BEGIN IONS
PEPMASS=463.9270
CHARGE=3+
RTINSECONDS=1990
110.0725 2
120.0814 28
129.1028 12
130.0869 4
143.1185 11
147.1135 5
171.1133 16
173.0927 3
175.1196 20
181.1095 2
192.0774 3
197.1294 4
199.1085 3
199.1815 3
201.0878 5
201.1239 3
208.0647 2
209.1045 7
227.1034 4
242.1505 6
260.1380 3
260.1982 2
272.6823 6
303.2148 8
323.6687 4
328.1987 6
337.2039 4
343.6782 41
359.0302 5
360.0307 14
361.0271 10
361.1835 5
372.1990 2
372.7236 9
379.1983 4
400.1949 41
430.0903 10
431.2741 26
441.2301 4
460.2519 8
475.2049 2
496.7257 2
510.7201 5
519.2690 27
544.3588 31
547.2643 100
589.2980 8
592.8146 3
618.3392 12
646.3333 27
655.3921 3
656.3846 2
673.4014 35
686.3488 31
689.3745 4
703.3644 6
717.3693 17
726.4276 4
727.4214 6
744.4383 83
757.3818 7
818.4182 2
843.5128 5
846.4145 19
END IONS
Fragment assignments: 175.1196 y1 +R; 303.2148 y2 +K; 431.2741 y3 +Q; 544.3588 y4 +I; 272.6823 y4^2; 673.4014 y5 +E; 337.2039 y5^2; 744.4383 y6 +A; 372.7236 y6^2; 843.5128 y7 +V; 400.1949 b3 +REN; 547.2643 b4 +F; 646.3333 b5 +V; 323.6687 b5^2; 717.3693 b6 +A; 846.4145 b7 +E; 655.3921 y5-H2O; 328.1987 y5-H2O^2; 726.4276 y6-H2O; 372.1990 a3; 519.2690 a4; 618.3392 a5; 689.3745 a6; 818.4182 a7; 143.1185 int. VA-CO; 171.1133 int. VA; 173.0927 int. AE-CO; 201.0878 int. AE; 242.1505 int. IQ; 120.0814 F immonium
Ranking:
  RENFVAEIQKR (very high)
Modified residues: none; Precursor mass error: +4.8 ppm; Intensity explained: 71%; Bonds covered: 8 of 10; Stretches of unproven order: R1-N3

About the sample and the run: The sample was prepared from Homo sapiens. Proteins were proteolysed with trypsin. Fragmentation | HCD.